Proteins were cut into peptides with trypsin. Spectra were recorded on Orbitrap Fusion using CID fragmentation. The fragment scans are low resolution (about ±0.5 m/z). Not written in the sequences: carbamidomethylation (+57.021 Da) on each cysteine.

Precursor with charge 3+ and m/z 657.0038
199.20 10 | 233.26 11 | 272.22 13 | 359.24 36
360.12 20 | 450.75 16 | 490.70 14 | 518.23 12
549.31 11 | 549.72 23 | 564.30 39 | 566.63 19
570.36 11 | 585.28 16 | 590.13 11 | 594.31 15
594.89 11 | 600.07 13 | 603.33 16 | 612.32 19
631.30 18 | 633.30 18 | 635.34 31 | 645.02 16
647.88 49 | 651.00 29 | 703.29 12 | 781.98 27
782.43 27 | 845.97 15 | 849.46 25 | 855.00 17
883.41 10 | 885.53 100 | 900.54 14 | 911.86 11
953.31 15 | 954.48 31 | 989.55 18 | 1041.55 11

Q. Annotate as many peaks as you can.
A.
564.30	y5
635.34	y6 +A
782.43	y7 +F
883.41	y8 +T
490.70	y9²⁺ +P
612.32	y11²⁺ +KD
855.00	y15²⁺
570.36	y15³⁺
518.23	b4
631.30	b5 +L
989.55	b8 +DKD
594.31	b10²⁺ +PT
703.29	b12²⁺ +FA
781.98	y14-H2O²⁺
845.97	y15-H2O²⁺
585.28	b10-H2O²⁺
603.33	a5 or y11-H2O²⁺
911.86	b16²⁺ or y16²⁺
651.00	precursor-H2O³⁺

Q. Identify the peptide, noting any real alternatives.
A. FIQELDKDPTFAGNVFK (confidence 99%)

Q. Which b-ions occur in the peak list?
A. b4, b5, b8, b10 and b12.